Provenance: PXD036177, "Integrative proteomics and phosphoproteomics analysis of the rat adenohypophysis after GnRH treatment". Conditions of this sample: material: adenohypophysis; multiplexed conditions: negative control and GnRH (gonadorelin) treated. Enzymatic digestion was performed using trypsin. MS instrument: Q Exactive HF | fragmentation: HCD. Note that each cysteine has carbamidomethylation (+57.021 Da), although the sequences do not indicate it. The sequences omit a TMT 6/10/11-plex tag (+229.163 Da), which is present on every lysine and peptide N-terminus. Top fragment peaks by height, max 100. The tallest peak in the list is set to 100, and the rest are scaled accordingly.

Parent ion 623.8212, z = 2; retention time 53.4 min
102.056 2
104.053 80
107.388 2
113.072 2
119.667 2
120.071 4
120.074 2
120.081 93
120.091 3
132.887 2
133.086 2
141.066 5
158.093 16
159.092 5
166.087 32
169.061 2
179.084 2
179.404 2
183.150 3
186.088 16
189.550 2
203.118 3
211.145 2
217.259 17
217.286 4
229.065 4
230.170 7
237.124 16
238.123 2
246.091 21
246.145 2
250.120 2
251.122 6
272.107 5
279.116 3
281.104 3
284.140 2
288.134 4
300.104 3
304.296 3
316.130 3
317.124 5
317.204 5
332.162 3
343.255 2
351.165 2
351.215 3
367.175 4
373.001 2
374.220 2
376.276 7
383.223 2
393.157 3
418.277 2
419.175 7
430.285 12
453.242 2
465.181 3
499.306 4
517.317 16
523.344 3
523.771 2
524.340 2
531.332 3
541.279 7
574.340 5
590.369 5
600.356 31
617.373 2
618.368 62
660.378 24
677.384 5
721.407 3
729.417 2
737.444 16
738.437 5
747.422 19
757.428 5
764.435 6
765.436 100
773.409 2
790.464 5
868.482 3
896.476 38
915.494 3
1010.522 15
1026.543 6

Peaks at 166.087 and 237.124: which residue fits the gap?
The gap comes to 71.037. The residue that fits is alanine (A), residue mass 71.037.

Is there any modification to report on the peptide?
The answer is no.

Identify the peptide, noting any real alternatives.
SLSTFMNAF 0.99

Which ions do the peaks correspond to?
immonium M 104.053, immonium F 120.081, internal NA-CO 158.093, y1 166.087, internal NA 186.088, cleaved tag 230.170, y2 237.124, internal MN 246.091, internal FM-CO 251.122, internal FM 279.116, b1 317.204, y3 351.165, internal FMN 393.157, b2 430.285, y4-NH3 465.181, b3-H2O 499.306, b3 517.317, a4 590.369, b4-H2O 600.356, b4 618.368, a5 737.444, b5-H2O 747.422, b5 765.436, a6 868.482, b6 896.476, b7 1010.522

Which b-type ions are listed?
b1, b2, b3, b4, b5, b6 and b7.

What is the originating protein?
Presequence protease, mitochondrial (Pitrm1, A0A0G2K6D5), residues 129 to 137.